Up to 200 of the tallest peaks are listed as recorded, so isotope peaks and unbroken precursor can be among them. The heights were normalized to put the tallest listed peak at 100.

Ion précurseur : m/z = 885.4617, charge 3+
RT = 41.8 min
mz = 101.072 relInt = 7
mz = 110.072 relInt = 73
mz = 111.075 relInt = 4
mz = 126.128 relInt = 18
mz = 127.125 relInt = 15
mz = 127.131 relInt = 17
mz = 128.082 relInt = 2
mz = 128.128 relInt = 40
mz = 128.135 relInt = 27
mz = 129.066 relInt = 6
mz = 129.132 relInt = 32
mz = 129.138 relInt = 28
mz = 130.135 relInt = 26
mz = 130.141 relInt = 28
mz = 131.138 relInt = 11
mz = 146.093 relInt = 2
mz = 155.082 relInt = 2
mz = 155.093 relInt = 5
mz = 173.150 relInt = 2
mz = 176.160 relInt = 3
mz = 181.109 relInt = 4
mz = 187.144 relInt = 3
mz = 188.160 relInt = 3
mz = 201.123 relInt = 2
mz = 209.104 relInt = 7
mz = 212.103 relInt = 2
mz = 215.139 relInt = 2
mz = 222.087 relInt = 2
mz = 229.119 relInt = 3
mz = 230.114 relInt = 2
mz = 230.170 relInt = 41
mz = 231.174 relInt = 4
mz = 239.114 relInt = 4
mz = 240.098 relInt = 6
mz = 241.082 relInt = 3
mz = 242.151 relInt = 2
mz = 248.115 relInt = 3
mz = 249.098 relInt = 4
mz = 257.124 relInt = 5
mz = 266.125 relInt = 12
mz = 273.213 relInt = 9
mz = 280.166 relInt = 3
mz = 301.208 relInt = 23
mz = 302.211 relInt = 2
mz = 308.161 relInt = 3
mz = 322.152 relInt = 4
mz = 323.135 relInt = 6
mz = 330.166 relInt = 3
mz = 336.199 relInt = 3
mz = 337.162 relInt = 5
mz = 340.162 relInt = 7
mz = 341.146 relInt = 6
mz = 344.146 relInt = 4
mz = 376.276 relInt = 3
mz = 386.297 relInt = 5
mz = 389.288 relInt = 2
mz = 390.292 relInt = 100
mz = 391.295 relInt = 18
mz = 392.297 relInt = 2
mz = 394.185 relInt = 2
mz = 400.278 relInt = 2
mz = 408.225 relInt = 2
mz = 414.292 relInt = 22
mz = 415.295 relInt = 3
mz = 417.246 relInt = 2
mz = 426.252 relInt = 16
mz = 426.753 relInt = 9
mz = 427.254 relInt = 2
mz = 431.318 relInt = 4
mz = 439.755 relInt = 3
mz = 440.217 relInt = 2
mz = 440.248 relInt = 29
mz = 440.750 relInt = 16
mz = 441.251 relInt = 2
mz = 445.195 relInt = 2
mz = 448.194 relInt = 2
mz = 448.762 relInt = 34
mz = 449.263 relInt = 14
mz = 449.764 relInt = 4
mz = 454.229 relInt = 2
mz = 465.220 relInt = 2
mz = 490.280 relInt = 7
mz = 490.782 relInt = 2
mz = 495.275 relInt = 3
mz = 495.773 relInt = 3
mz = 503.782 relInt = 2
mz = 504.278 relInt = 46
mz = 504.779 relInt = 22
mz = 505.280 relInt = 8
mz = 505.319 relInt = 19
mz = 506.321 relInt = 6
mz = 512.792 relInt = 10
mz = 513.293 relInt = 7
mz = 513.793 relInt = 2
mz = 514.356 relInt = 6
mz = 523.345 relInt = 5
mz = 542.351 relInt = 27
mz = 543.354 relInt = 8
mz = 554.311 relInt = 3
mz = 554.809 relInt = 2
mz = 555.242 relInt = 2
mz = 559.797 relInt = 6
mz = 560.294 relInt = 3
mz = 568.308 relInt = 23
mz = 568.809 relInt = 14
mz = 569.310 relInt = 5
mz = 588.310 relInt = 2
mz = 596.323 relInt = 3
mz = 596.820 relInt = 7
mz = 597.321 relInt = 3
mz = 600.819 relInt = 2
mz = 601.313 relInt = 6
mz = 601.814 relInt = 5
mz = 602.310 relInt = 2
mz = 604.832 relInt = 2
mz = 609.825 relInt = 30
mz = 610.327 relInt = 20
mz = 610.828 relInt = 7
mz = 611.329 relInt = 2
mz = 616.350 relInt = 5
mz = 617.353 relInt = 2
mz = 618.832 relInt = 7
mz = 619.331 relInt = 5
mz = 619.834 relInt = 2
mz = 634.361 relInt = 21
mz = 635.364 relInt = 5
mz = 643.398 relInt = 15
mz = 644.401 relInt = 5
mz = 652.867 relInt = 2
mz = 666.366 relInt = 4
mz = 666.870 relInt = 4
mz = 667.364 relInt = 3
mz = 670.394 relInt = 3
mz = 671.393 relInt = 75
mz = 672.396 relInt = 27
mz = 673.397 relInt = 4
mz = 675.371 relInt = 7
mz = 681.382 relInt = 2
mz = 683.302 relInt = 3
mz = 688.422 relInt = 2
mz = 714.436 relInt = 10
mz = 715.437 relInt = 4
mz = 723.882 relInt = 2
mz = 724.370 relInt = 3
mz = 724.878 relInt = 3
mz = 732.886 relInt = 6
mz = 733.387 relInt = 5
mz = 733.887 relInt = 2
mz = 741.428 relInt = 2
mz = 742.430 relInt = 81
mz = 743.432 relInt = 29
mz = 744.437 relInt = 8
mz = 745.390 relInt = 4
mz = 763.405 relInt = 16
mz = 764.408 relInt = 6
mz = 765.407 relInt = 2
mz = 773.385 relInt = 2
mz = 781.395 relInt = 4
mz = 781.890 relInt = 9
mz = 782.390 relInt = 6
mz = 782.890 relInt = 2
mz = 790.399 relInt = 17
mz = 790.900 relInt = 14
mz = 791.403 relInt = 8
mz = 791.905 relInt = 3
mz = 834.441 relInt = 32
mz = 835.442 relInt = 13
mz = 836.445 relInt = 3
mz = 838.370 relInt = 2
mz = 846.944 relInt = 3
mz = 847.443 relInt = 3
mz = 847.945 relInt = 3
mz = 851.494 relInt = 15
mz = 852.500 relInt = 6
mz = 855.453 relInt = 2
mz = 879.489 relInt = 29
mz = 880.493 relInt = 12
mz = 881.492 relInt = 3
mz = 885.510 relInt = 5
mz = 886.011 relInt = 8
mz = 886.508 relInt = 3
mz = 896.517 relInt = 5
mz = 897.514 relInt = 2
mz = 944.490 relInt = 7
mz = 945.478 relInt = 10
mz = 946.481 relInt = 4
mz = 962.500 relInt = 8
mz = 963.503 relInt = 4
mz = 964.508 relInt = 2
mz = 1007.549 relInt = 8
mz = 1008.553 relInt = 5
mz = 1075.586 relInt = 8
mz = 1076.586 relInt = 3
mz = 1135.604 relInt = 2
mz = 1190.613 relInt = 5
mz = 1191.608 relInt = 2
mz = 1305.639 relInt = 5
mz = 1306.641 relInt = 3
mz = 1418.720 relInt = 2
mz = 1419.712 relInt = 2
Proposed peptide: unidentified
Precursor neutral mass: 2653.363 Da

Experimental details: Organism: Mus musculus. Recorded for this sample: strain: C57BL/6 background; material: tibialis anterior muscle; health: mixed: healthy and Duchenne muscular dystrophy models; multiplexed genotypes: wild type, mdx, mdx52 (3 mice each); fraction: IEF fraction 36. Digestion protease: trypsin. The instrument in this experiment was Q Exactive; ions were fragmented by HCD.